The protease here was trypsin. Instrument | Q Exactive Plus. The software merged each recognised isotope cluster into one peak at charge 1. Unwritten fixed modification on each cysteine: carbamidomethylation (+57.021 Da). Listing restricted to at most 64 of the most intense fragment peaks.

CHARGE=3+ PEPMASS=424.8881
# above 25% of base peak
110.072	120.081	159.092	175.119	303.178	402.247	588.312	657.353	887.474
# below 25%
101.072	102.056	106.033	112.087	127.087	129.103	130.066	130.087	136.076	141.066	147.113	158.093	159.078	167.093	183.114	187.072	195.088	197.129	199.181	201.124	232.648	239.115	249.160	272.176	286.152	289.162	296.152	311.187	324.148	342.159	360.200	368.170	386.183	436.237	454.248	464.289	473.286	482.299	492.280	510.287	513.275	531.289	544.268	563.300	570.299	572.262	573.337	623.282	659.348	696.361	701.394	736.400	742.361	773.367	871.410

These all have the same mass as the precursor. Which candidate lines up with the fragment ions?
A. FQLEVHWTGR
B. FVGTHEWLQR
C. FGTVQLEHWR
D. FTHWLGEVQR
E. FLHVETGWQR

D, peptide FTHWLGEVQR. Counting the matched b and y ions gives 2 for A, 3 for B, 2 for C, 12 for D and 3 for E.

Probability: 0.99
Marked peaks: imm Q at 101.07; imm E at 102.06; imm H at 110.07; imm R-NH3 at 112.09; imm F at 120.08; y1-NH3 at 158.09; internal-GE-CO at 159.08; imm W at 159.09; y1 at 175.12; internal-GE at 187.07; internal-TH at 239.12; y2-NH3 at 286.15; internal-HW-CO at 296.15; y2 at 303.18; internal-HW at 324.15; b3-H2O at 368.17; b3 at 386.18; y3 at 402.25; y4-H2O at 513.28; y4 at 531.29; a4 at 544.27; y9++ at 563.30; y5-H2O at 570.30; b4 at 572.26; y5 at 588.31; y6 at 701.39; b6 at 742.36; b7 at 871.41; y7 at 887.47